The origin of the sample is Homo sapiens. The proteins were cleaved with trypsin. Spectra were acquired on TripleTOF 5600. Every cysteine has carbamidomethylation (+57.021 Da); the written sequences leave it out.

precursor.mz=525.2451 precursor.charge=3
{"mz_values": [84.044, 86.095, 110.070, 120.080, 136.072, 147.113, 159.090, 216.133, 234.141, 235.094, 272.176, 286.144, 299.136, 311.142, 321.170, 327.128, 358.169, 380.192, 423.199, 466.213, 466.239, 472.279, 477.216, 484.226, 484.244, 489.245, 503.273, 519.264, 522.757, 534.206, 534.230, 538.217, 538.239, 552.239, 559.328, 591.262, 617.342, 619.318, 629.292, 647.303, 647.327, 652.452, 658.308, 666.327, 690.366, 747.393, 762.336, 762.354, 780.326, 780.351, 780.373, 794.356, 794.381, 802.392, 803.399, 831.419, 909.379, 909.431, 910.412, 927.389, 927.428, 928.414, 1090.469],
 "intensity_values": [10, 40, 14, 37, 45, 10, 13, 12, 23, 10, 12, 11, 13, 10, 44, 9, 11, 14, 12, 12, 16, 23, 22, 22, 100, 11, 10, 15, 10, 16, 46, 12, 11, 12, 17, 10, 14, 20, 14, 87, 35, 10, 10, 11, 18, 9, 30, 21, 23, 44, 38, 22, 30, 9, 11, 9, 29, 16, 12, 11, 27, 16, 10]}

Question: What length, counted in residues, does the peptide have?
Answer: 13 residues in total.

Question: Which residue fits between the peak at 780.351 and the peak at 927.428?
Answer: The spacing comes out at 147.077. That corresponds to phenylalanine (F), residue mass 147.068.

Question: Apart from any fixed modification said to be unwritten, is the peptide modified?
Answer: No, none to report.

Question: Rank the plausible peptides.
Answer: EIHDGLDFYYSSK
Probability: 99%

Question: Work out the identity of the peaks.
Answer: Imm-E-H2O at 84.04; Imm-L/I at 86.10; Imm-H at 110.07; Imm-F at 120.08; y_1 at 147.11; y_2-H2O at 216.13; y_2 at 234.14; b_3 at 380.19; int(IHDG) at 423.20; y_4-H2O at 466.24; b_4-H2O at 477.22; y_4 at 484.24; b_5-H2O at 534.23; b_5 at 552.24; y_5-H2O at 629.29; y_5 at 647.30; b_6-H2O at 647.33; b_7-H2O at 762.34; b_7 at 780.35; y_6 at 794.38; b_8 at 927.43; b_9 at 1090.47